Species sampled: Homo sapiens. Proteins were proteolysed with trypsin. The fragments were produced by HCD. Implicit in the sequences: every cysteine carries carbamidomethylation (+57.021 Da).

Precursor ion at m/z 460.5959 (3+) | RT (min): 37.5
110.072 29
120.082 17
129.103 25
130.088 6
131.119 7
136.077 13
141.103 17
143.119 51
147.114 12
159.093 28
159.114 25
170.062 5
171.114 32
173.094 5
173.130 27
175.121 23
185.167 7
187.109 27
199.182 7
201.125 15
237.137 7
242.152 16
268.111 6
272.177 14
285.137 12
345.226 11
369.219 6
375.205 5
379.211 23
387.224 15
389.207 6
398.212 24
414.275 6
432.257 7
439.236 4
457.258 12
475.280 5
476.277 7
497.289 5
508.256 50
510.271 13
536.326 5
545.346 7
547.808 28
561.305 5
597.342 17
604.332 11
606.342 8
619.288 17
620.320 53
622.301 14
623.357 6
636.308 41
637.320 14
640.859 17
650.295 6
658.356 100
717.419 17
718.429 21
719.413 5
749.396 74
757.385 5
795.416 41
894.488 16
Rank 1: VSVSLVHPSEGIR (confidence 99%)
Mods: none | Calculated mass: 1378.7569 Da | Error: +6.5 ppm | Intensity explained: 34% | Protein: NXPE family member 3 (NXPE3, Q969Y0) | Organism: Homo sapiens | Order taken from the database: S4-L5, S9-E10, G11-I12
Fragment assignments:
y6 658.356
y7 795.416
imm(H) 110.072
y10^2 547.808
b2 187.109
a2 159.114
y7^2 398.212
y1 175.121
y12^2 640.859
y11^2 597.342
y8 894.488
int. SVSL 387.224
y3 345.226
y7-18^2 389.207
y5 561.305
y8-17^2 439.236